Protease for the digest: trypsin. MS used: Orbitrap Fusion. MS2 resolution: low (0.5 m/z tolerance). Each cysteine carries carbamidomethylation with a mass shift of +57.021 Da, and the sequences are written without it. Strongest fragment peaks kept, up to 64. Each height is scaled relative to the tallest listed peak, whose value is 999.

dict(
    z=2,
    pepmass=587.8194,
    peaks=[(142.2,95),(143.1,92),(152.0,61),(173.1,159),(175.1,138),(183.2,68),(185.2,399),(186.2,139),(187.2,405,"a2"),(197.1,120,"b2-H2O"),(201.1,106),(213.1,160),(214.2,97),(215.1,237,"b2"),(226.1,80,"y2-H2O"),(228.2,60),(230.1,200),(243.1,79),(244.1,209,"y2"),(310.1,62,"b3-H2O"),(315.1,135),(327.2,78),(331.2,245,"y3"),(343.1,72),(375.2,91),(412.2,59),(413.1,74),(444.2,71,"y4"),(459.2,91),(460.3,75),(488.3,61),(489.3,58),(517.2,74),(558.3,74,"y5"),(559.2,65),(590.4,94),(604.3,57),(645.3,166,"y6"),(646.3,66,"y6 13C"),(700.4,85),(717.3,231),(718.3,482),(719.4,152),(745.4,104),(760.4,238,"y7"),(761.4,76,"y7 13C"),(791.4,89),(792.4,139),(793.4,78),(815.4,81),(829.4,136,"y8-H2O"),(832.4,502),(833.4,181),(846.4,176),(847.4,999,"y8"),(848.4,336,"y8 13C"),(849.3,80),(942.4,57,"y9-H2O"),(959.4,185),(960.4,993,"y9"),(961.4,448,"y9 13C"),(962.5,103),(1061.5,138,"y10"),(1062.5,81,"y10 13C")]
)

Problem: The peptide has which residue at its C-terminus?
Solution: The residue is lysine (K).

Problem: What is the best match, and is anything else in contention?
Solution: LTLSDSNISPK, high, 99%

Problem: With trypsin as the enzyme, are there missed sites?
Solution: None.

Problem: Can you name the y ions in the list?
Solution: y2, y3, y4, y5, y6, y7, y8, y9 and y10.

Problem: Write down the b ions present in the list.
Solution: b2.

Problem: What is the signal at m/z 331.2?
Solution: The annotation at m/z 331.2 is y3, which stands for the last 3 residues (SPK), charge 1+.